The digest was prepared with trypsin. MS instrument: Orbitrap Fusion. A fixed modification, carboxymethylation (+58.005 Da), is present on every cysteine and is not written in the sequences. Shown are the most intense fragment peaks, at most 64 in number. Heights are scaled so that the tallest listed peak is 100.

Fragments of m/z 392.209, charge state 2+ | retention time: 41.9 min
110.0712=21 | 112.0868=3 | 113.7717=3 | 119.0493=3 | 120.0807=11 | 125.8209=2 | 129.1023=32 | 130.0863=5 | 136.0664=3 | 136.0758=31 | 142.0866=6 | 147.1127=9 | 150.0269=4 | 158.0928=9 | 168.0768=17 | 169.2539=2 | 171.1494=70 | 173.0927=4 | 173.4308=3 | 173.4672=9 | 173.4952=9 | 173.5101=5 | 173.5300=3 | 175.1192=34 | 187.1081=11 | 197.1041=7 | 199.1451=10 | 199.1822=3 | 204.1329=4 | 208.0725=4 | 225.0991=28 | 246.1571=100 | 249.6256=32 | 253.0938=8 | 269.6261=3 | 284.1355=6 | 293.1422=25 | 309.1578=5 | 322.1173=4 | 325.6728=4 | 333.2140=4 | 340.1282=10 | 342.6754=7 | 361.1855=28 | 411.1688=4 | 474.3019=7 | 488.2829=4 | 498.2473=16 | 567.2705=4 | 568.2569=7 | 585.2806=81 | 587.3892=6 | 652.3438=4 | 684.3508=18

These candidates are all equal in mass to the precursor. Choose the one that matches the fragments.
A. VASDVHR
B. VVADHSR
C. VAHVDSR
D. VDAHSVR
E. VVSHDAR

Which one? E, VVSHDAR. Matched ions (b and y): 3 for A, 6 for B, 3 for C, 3 for D and 10 for E.

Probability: 0.99
Fragment ions:
| m/z | ion |
|---|---|
| 110.0712 | imm(H) |
| 112.0868 | imm(R-17) |
| 158.0928 | y1-17 |
| 171.1494 | a2 |
| 175.1192 | y1 |
| 187.1081 | internal VS |
| 197.1041 | internal SH-28 |
| 199.1451 | b2 |
| 225.0991 | internal SH |
| 246.1571 | y2 |
| 249.6256 | y4^2 |
| 253.0938 | internal HD |
| 284.1355 | y5-18^2 |
| 293.1422 | y5^2 |
| 322.1173 | internal SHD-18 |
| 340.1282 | internal SHD |
| 342.6754 | y6^2 |
| 361.1855 | y3 |
| 498.2473 | y4 |
| 567.2705 | y5-18 |
| 568.2569 | y5-17 |
| 585.2806 | y5 |
| 684.3508 | y6 |